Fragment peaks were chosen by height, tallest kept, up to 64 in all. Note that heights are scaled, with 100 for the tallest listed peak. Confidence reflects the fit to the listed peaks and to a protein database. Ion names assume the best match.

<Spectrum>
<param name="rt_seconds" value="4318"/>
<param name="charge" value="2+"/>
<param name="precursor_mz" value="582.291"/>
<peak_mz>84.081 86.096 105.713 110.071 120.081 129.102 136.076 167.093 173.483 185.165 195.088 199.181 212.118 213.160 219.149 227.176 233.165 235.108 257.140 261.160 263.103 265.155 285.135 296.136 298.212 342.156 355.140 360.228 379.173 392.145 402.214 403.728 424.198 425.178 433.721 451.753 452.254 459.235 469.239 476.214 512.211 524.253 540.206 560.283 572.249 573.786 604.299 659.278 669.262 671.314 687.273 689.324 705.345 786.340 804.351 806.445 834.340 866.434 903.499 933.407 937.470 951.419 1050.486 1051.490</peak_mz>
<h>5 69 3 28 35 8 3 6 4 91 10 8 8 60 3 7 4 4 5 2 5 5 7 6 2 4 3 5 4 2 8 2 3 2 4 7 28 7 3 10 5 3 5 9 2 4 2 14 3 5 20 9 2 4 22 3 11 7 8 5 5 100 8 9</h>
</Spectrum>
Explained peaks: {"265.155": "y2 +FV", "402.214": "y3 +H", "459.235": "y4 +G", "560.283": "y5 +T", "689.324": "y6 +E", "804.351": "y7 +D", "951.419": "y8 +F", "476.214": "y8++", "1050.486": "y9 +V", "213.160": "b2 +IV", "360.228": "b3 +F", "604.299": "b5 +DE", "705.345": "b6 +T", "671.314": "y6-H2O", "786.340": "y7-H2O", "933.407": "y8-H2O", "185.165": "a2", "167.093": "internal GH-CO", "195.088": "internal GH", "235.108": "internal FD-CO", "257.140": "internal HF-CO", "263.103": "internal FD", "285.135": "internal HF", "296.136": "internal TGH", "342.156": "internal GHF", "392.145": "internal FDE", "425.178": "internal ETGH", "86.096": "imm L/I", "110.071": "imm H", "120.081": "imm F", "1051.490": "y9 isotope"}
ID: IVFDETGHFV
Probability correct: 99%
Modifications: none | Elemental formula: C55H78N12O16 | Calculated monoisotopic mass: 1162.5659 Da | Cleavages seen: 8 of 9 | Protein match: Peptidylprolyl isomerase domain and WD repeat-containing protein 1 (PPWD1, Q96BP3) | Location: 361-370 | Organism: Homo sapiens

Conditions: The sample originates from Homo sapiens. Sample conditions: run type: fraction series; strain: SK-N-MC expressing HLA-A*02:01; material: cells; health: Ewing sarcoma; treatment: interferon gamma; dose: 100 IU/mL; time: 24 h; extract: HLA class I peptides (bb7.2 immunoprecipitation); fraction: 3. The analysis was done without digesting the sample with a protease. Which instrument and fragmentation? Orbitrap Fusion and HCD.